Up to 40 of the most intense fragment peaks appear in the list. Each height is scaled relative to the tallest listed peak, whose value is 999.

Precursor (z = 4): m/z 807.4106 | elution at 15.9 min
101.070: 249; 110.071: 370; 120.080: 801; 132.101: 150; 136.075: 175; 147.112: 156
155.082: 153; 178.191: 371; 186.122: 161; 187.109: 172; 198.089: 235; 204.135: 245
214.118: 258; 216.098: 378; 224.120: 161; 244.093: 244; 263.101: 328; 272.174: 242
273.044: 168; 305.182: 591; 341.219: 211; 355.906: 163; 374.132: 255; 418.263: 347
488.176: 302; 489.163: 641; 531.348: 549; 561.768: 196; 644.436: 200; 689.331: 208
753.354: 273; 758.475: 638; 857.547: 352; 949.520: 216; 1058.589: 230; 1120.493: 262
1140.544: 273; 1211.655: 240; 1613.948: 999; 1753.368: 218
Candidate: QDFDVPTSHLIGAHGYC(+57.02)TQELVNLLLTGK, 0.90
Modifications: carbamidomethylation on C17
Elemental formula: C143H224N38O45S
Monoisotopic mass: 3225.6128 Da
Cleavages seen: 10 of 28
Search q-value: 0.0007
Precursor neutral mass: 3225.613 Da
Marked peaks: 147.112 [y1+], 204.135 [y2+], 305.182 [y3+], 418.263 [y4+], 531.348 [y5+], 644.436 [y6+], 758.475 [y7+], 857.547 [y8+], 244.093 [b2+], 1140.544 [b10+], 186.122 [y2-H2O+], 187.109 [y2-NH3+], 374.132 [b3-NH3+], 488.176 [b4-H2O+], 489.163 [b4-NH3+], 561.768 [b10-H2O++], 1120.493 [b20-NH3++], 101.070 [a1+], 216.098 [a2+], 214.118 [internal VN], 263.101 [internal DF], 341.219 [internal NLL], 110.071 [imm. H], 120.080 [imm. F], 136.075 [imm. Y]

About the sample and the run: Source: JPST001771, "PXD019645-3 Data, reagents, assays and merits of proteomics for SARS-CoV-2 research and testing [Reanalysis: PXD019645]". Digestion: trypsin. Measurements were performed with Orbitrap Fusion Lumos as the instrument.